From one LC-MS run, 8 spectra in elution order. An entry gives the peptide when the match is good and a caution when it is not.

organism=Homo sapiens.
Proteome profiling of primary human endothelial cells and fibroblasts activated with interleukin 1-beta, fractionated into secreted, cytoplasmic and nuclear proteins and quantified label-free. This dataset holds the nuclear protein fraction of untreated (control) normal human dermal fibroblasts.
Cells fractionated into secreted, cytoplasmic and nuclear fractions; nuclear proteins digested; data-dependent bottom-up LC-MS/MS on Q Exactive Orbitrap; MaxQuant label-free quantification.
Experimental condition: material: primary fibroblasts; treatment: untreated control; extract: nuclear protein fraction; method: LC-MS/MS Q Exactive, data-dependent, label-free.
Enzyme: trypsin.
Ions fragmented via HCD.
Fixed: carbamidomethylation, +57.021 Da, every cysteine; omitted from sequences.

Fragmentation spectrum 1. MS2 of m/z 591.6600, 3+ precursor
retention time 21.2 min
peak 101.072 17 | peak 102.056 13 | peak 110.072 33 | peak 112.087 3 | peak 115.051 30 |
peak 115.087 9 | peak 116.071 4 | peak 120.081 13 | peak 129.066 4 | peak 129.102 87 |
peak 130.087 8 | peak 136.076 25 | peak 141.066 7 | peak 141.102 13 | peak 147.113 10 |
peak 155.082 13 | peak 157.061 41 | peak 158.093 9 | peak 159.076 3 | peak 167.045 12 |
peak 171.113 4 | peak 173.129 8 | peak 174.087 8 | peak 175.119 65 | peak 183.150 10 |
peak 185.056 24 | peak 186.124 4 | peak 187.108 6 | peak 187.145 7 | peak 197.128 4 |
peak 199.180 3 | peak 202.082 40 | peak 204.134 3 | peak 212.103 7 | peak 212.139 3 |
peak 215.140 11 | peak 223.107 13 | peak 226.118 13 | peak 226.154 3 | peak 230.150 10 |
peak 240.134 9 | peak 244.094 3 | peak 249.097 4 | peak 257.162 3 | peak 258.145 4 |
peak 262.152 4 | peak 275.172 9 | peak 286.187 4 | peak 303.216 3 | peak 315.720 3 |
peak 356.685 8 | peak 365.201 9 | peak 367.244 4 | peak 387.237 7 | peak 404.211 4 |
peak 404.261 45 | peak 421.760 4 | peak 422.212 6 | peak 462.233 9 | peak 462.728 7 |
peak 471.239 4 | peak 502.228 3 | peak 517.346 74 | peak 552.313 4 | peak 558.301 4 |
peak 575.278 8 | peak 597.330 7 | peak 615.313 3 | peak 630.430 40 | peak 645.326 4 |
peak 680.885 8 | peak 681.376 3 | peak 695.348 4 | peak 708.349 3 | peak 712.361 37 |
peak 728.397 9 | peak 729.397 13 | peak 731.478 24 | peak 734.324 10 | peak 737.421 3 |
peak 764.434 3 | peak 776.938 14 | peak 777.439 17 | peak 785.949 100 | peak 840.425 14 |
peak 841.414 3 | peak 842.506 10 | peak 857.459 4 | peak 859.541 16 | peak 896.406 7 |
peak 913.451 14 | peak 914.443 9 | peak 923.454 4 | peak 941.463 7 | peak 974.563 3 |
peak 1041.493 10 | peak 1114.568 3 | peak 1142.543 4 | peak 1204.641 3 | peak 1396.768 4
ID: SNPLRTEDQTLITKR isolated at M+1 - 90%
Theoretical neutral mass: 1770.9588 Da
Backbone bonds with an ion: 13 of 14
Taxon: Homo sapiens
Assigned peaks:
| m/z | ion |
|---|---|
| 175.119 | y1 |
| 303.216 | y2 |
| 404.261 | y3 |
| 517.346 | y4 |
| 630.430 | y5 |
| 315.720 | y5²⁺ |
| 731.478 | y6 |
| 859.541 | y7 |
| 974.563 | y8 |
| 552.313 | y9²⁺ |
| 1204.641 | y10 |
| 680.885 | y11²⁺ |
| 737.421 | y12²⁺ |
| 785.949 | y13²⁺ |
| 202.082 | b2 |
| 913.451 | b8 |
| 1041.493 | b9 |
| 1142.543 | b10 |
| 158.093 | y1-NH3 |
| 286.187 | y2-NH3 |
| 387.237 | y3-NH3 |
| 842.506 | y7-NH3 |
| 421.760 | y7-NH3²⁺ |
| 776.938 | y13-H2O²⁺ |
| 777.439 | y13-NH3²⁺ |
| 185.056 | b2-NH3 |
| 896.406 | b8-NH3 |
| 174.087 | a2 |
| 187.145 | internal TL-CO |
| 197.128 | internal TL-H2O |
| 212.103 | internal NP |
| 212.139 | internal TK-H2O |
| 215.140 | internal TL |
| 230.150 | internal TK |
| 244.094 | internal DQ |
| 367.244 | internal PLR |
| 502.228 | internal RTED |
| 712.361 | internal PLRTED |
| 101.072 | imm. Q |
| 102.056 | imm. E |
| 112.087 | imm. R-NH3 |

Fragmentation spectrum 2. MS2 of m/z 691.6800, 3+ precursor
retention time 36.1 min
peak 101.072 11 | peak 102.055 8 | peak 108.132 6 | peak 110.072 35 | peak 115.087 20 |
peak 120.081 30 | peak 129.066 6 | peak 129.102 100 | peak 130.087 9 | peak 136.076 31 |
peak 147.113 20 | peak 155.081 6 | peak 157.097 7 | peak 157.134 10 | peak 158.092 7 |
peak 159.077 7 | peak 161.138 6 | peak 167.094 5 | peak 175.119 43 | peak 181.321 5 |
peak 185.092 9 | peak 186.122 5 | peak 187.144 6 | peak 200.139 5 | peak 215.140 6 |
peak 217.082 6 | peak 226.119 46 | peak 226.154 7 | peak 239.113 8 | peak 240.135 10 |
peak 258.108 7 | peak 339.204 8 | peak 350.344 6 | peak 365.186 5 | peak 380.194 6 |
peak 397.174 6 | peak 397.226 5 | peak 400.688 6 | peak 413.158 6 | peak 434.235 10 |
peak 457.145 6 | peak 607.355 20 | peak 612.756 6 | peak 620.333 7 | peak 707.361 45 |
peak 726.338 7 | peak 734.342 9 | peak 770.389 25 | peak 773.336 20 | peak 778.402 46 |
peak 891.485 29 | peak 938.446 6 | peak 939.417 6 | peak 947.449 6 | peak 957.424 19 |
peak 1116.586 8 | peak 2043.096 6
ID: KANN[Deamidated]SQEPSPQLASSVASTR - 40%; or KAN[Deamidated]NSQEPSPQLASSVASTR - 30%; or KANNSQ[Deamidated]EPSPQLASSVASTR - 20%
Taxon: Homo sapiens
Assigned peaks under the best match:
| m/z | ion |
|---|---|
| 175.119 | y1 |
| 434.235 | y4 |
| 620.333 | y6 |
| 707.361 | y7 |
| 778.402 | y8 |
| 891.485 | y9 |
| 1116.586 | y11 |
| 200.139 | b2 |
| 773.336 | b7 |
| 957.424 | b9 |
| 158.092 | y1-NH3 |
| 770.389 | y15-H2O²⁺ |
| 939.417 | b9-H2O |
| 101.072 | imm. Q |
| 102.055 | imm. E |

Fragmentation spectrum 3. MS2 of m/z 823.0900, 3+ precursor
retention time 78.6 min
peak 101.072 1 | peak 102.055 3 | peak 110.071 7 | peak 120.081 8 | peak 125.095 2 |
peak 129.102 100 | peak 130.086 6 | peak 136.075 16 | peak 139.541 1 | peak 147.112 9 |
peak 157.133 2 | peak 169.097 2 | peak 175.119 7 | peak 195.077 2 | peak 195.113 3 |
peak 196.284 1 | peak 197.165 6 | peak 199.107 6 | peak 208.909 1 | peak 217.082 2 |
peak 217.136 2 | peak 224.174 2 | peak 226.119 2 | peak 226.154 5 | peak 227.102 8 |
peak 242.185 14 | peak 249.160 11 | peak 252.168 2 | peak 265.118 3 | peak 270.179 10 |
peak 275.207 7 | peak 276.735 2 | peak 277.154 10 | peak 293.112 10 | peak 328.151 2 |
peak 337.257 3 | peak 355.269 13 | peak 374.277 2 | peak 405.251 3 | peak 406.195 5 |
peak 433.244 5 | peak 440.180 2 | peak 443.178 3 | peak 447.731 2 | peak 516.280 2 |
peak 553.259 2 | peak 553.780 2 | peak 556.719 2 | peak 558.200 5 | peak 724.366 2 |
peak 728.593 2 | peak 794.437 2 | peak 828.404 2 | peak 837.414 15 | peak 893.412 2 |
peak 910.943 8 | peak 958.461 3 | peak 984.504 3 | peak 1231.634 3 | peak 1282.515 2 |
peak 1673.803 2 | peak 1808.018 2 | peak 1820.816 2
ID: IKIYEFPETDDEEENKLVKK - 90%
Theoretical neutral mass: 2466.2530 Da
Backbone bonds with an ion: 9 of 19
Taxon: Homo sapiens
Assigned peaks:
| m/z | ion |
|---|---|
| 147.112 | y1 |
| 275.207 | y2 |
| 374.277 | y3 |
| 1231.634 | y10 |
| 724.366 | y12²⁺ |
| 1673.803 | y14 |
| 837.414 | y14²⁺ |
| 910.943 | y15²⁺ |
| 242.185 | b2 |
| 355.269 | b3 |
| 794.437 | b6 |
| 129.102 | y1-H2O |
| 130.086 | y1-NH3 |
| 828.404 | y14-H2O²⁺ |
| 224.174 | b2-H2O |
| 337.257 | b3-H2O |
| 328.151 | internal PET |
| 406.195 | internal IYE |
| 440.180 | internal YEF |
| 443.178 | internal PETD |
| 553.259 | internal IYEF |
| 558.200 | internal PETDD |
| 102.055 | imm. E |
| 120.081 | imm. F |
| 136.075 | imm. Y |

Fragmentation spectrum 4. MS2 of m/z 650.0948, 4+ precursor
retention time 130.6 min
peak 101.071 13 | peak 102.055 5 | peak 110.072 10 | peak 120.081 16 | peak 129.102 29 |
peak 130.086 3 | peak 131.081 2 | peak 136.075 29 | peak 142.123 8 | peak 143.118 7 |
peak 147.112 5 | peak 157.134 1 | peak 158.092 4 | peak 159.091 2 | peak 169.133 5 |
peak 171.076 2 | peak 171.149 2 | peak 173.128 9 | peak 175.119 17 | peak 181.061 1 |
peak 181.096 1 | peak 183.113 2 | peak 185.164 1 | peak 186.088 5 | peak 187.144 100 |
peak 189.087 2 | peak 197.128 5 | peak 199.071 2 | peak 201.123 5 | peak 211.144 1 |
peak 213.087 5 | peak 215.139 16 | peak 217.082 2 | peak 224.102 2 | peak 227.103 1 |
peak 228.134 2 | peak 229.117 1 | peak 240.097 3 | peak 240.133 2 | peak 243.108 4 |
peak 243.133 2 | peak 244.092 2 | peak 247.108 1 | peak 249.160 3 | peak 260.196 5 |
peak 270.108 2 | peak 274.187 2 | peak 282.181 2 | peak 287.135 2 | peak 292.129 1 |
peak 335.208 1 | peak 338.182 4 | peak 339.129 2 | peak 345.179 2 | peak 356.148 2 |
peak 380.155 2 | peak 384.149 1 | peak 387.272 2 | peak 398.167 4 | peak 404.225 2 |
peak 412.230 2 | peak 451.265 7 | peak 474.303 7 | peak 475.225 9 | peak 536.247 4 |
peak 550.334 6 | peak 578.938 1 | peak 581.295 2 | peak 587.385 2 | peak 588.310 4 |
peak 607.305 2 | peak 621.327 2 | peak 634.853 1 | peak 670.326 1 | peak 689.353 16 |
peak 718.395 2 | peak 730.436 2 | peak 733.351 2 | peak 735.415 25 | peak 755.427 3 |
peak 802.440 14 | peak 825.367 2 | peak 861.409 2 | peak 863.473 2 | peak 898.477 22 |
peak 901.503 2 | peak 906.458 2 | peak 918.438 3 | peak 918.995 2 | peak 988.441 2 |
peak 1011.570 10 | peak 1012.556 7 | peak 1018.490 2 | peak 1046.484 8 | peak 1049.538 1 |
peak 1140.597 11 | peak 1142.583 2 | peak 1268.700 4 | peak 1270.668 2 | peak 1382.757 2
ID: TIESANQQTDKLKELYGQVLYR - 99%
Theoretical neutral mass: 2596.3497 Da
Backbone bonds with an ion: 11 of 21
Taxon: Homo sapiens
Assigned peaks:
| m/z | ion |
|---|---|
| 175.119 | y1 |
| 338.182 | y2 |
| 451.265 | y3 |
| 550.334 | y4 |
| 735.415 | y6 |
| 898.477 | y7 |
| 1011.570 | y8 |
| 1140.597 | y9 |
| 1268.700 | y10 |
| 634.853 | y10²⁺ |
| 863.473 | y14²⁺ |
| 215.139 | b2 |
| 158.092 | y1-NH3 |
| 918.995 | y15-NH3²⁺ |
| 197.128 | b2-H2O |
| 187.144 | a2 |
| 186.088 | internal AN |
| 189.087 | internal ES-CO |
| 199.071 | internal ES-H2O |
| 217.082 | internal ES |
| 228.134 | internal QV |
| 243.108 | internal NQ |
| 243.133 | internal IE |
| 345.179 | internal TDK |
| 101.071 | imm. Q |
| 102.055 | imm. E |
| 136.075 | imm. Y |

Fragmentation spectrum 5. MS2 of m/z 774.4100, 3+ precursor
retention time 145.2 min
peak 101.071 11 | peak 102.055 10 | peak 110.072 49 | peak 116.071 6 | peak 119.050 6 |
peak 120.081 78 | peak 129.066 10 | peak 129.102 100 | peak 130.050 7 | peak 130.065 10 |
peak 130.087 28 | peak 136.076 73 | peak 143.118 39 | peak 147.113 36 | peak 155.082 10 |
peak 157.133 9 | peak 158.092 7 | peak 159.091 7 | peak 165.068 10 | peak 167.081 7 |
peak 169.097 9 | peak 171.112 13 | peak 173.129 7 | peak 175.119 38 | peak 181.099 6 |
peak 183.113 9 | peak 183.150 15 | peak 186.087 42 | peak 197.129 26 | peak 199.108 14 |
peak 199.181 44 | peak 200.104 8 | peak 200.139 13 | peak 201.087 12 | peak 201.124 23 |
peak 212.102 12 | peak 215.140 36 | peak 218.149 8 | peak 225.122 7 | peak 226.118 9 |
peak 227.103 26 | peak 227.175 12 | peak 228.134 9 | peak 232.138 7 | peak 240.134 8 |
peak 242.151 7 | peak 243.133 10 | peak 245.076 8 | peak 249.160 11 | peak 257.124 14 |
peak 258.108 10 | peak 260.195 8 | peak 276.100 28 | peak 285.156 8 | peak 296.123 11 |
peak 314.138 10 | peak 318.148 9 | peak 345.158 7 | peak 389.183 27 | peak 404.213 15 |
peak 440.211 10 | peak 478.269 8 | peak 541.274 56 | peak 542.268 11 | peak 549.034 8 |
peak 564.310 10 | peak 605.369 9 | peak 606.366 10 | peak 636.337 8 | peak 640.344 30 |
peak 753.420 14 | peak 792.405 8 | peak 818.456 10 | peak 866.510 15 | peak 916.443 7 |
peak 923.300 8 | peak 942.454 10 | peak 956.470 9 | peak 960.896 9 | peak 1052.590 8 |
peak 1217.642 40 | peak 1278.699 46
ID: GIM[Oxidation]QLVGQAEPESVLLVHGEAK - 99%
Theoretical neutral mass: 2320.2097 Da
Backbone bonds with an ion: 11 of 21
Taxon: Homo sapiens
Assigned peaks:
| m/z | ion |
|---|---|
| 147.113 | y1 |
| 218.149 | y2 |
| 404.213 | y4 |
| 541.274 | y5 |
| 640.344 | y6 |
| 753.420 | y7 |
| 866.510 | y8 |
| 1052.590 | y10 |
| 1278.699 | y12 |
| 171.112 | b2 |
| 318.148 | b3 |
| 129.102 | y1-H2O |
| 130.087 | y1-NH3 |
| 200.139 | y2-H2O |
| 201.124 | y2-NH3 |
| 542.268 | b5-NH3 |
| 143.118 | a2 |
| 257.124 | internal GQA |
| 258.108 | internal GEA |
| 285.156 | internal VGQ |
| 389.183 | internal IM[Oxidation]Q |
| 101.071 | imm. Q |
| 102.055 | imm. E |
| 110.072 | imm. H |

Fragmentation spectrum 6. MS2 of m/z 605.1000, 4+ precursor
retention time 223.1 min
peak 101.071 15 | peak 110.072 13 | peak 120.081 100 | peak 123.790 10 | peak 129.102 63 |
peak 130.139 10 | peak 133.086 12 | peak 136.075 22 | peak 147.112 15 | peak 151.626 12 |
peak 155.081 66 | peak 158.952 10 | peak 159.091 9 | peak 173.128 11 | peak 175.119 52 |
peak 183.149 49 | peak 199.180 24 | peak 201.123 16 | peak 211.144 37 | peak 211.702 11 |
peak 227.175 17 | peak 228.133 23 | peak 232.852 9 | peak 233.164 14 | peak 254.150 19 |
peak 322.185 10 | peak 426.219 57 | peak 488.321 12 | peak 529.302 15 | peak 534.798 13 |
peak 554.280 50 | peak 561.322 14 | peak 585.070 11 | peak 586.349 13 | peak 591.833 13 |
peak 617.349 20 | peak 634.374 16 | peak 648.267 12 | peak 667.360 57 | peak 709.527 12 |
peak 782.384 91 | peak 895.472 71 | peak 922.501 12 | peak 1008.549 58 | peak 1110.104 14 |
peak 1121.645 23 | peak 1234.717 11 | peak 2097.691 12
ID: IPPGVFSKLENLLLLDLQHNR isolated at M+1 - 90%
Theoretical neutral mass: 2415.3638 Da
Backbone bonds with an ion: 11 of 20
Taxon: Homo sapiens
Assigned peaks:
| m/z | ion |
|---|---|
| 175.119 | y1 |
| 426.219 | y3 |
| 554.280 | y4 |
| 667.360 | y5 |
| 782.384 | y6 |
| 895.472 | y7 |
| 1008.549 | y8 |
| 1121.645 | y9 |
| 561.322 | y9²⁺ |
| 1234.717 | y10 |
| 211.144 | b2 |
| 534.798 | b10²⁺ |
| 591.833 | b11²⁺ |
| 183.149 | a2 |
| 155.081 | internal PG |
| 199.180 | internal LL-CO |
| 227.175 | internal LL |
| 228.133 | internal NL |
| 254.150 | internal PGV |
| 101.071 | imm. Q |
| 110.072 | imm. H |
| 120.081 | imm. F |

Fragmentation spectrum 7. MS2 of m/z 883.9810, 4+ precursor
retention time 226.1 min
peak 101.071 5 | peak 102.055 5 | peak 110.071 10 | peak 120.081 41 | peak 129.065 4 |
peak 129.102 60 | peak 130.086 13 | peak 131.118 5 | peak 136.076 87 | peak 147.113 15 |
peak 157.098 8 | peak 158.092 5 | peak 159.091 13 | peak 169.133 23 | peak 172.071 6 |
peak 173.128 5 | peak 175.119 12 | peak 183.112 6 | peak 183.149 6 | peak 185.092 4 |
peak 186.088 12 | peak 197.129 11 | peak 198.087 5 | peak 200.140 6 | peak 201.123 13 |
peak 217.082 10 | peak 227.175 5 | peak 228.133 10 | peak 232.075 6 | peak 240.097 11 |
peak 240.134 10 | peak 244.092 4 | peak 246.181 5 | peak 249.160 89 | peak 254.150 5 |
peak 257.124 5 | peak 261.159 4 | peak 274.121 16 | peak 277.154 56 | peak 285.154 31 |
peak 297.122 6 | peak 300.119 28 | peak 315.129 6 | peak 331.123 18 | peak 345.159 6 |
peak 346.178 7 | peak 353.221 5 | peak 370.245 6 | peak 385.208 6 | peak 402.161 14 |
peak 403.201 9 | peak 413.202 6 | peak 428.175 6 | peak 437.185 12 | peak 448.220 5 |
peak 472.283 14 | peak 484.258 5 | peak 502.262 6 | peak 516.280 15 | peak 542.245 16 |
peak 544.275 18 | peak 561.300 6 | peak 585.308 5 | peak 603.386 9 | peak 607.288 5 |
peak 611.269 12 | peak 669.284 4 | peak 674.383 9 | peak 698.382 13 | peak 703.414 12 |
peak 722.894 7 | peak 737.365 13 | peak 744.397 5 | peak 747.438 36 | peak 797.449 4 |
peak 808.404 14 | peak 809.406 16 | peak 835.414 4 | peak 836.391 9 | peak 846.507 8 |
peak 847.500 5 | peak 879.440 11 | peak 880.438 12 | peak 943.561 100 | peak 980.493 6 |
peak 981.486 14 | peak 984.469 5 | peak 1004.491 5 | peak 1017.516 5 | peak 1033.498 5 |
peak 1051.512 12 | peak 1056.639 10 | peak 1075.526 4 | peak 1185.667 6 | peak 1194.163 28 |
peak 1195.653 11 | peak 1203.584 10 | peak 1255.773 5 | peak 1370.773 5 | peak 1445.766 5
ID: LYIGNLSENAAPSDLESIFKDAKIPVSGPFLVK - 90%
Theoretical neutral mass: 3531.8865 Da
Backbone bonds with an ion: 14 of 32
Taxon: Homo sapiens
Assigned peaks:
| m/z | ion |
|---|---|
| 147.113 | y1 |
| 246.181 | y2 |
| 603.386 | y5 |
| 747.438 | y7 |
| 846.507 | y8 |
| 943.561 | y9 |
| 472.283 | y9²⁺ |
| 1056.639 | y10 |
| 1255.773 | y12 |
| 1194.163 | y22²⁺ |
| 277.154 | b2 |
| 561.300 | b5 |
| 674.383 | b6 |
| 1004.491 | b9 |
| 1075.526 | b10 |
| 129.102 | y1-H2O |
| 130.086 | y1-NH3 |
| 544.275 | b5-NH3 |
| 744.397 | b7-NH3 |
| 249.160 | a2 |
| 157.098 | internal PS-CO |
| 158.092 | internal NA-CO |
| 169.133 | internal PV-CO |
| 172.071 | internal GN |
| 173.128 | internal LS-CO |
| 183.112 | internal LS-H2O |
| 185.092 | internal PS |
| 186.088 | internal NA |
| 197.129 | internal PV |
| 200.140 | internal AK |
| 201.123 | internal LS |
| 217.082 | internal SE |
| 228.133 | internal NL |
| 240.134 | internal AAP |
| 244.092 | internal EN |
| 257.124 | internal NAA |
| 261.159 | internal IF |
| 285.154 | internal IGN |
| 300.119 | internal PSD |
| 315.129 | internal ENA |
| 331.123 | internal SEN |
| 402.161 | internal SENA |
| 413.202 | internal PSDL |
| 448.220 | internal YIGN |
| 542.245 | internal PSDLE |
| 102.055 | imm. E |
| 120.081 | imm. F |
| 136.076 | imm. Y |

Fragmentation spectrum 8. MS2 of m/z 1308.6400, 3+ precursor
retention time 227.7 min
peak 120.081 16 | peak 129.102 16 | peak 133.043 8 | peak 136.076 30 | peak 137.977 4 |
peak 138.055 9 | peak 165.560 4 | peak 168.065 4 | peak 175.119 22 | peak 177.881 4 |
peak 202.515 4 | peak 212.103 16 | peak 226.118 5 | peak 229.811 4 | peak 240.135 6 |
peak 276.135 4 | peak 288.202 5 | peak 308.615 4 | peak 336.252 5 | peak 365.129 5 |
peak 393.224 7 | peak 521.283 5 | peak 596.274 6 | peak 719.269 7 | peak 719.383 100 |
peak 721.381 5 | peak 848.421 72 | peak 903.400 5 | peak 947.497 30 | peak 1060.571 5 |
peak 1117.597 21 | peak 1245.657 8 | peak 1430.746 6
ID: ALCGFTEAAAQAAYLVGVSDPNSQAGQQGLVEPTQFAR isolated at M+1 - 85%
Theoretical neutral mass: 3921.8956 Da
Backbone bonds with an ion: 10 of 37
Taxon: Homo sapiens
Assigned peaks:
| m/z | ion |
|---|---|
| 175.119 | y1 |
| 393.224 | y3 |
| 521.283 | y4 |
| 719.383 | y6 |
| 848.421 | y7 |
| 947.497 | y8 |
| 1060.571 | y9 |
| 1117.597 | y10 |
| 1245.657 | y11 |
| 1430.746 | y13 |
| 903.400 | b9-H2O |
| 212.103 | internal PN |
| 276.135 | internal QF |
| 365.129 | internal CGF |
| 120.081 | imm. F |
| 133.043 | imm. C(cam) |
| 136.076 | imm. Y |